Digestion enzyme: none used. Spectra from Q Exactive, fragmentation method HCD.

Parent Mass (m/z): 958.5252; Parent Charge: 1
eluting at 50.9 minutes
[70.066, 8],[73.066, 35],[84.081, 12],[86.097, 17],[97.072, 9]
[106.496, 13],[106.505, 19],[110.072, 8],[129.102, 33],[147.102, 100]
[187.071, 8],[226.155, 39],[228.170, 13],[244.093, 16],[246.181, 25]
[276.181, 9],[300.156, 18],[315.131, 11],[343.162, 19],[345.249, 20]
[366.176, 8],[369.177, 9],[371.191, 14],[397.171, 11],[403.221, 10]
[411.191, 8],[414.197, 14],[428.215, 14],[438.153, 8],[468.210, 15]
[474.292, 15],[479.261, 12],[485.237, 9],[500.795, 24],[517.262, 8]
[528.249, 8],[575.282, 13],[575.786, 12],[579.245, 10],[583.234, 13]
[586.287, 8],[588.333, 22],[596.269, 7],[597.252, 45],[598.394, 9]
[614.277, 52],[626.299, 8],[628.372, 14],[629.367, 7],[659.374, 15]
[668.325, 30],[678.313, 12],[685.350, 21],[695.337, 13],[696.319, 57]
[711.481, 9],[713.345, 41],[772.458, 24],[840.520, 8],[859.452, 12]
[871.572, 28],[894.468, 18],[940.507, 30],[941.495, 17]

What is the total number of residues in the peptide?
9 amino acid residues.

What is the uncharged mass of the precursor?
957.518 Da, the result of (m/z minus 1.00728) times 1.

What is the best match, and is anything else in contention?
GELANEVKV
How sure: very high, 99%

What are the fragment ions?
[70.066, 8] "unassigned",[73.066, 35] "unassigned",[84.081, 12] "K-17 immonium",[86.097, 17] "L/I immonium",[97.072, 9] "unassigned"
[106.496, 13] "unassigned",[106.505, 19] "unassigned",[110.072, 8] "unassigned",[129.102, 33] "unassigned",[147.102, 100] "unassigned"
[187.071, 8] "b2",[226.155, 39] "unassigned",[228.170, 13] "y2-18",[244.093, 16] "unassigned",[246.181, 25] "y2"
[276.181, 9] "unassigned",[300.156, 18] "b3",[315.131, 11] "ANE internal",[343.162, 19] "NEV internal",[345.249, 20] "y3"
[366.176, 8] "unassigned",[369.177, 9] "unassigned",[371.191, 14] "b4",[397.171, 11] "unassigned",[403.221, 10] "unassigned"
[411.191, 8] "unassigned",[414.197, 14] "ANEV internal",[428.215, 14] "ELAN internal",[438.153, 8] "unassigned",[468.210, 15] "b5-17"
[474.292, 15] "y4",[479.261, 12] "unassigned",[485.237, 9] "b5",[500.795, 24] "unassigned",[517.262, 8] "unassigned"
[528.249, 8] "unassigned",[575.282, 13] "unassigned",[575.786, 12] "unassigned",[579.245, 10] "unassigned",[583.234, 13] "unassigned"
[586.287, 8] "a6",[588.333, 22] "y5",[596.269, 7] "b6-18",[597.252, 45] "b6-17",[598.394, 9] "unassigned"
[614.277, 52] "b6",[626.299, 8] "unassigned",[628.372, 14] "unassigned",[629.367, 7] "unassigned",[659.374, 15] "y6"
[668.325, 30] "unassigned",[678.313, 12] "unassigned",[685.350, 21] "a7",[695.337, 13] "b7-18",[696.319, 57] "b7-17"
[711.481, 9] "unassigned",[713.345, 41] "b7",[772.458, 24] "y7",[840.520, 8] "unassigned",[859.452, 12] "unassigned"
[871.572, 28] "unassigned",[894.468, 18] "unassigned",[940.507, 30] "precursor-18",[941.495, 17] "precursor-17"

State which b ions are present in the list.
b2, b3, b4, b5, b6 and b7.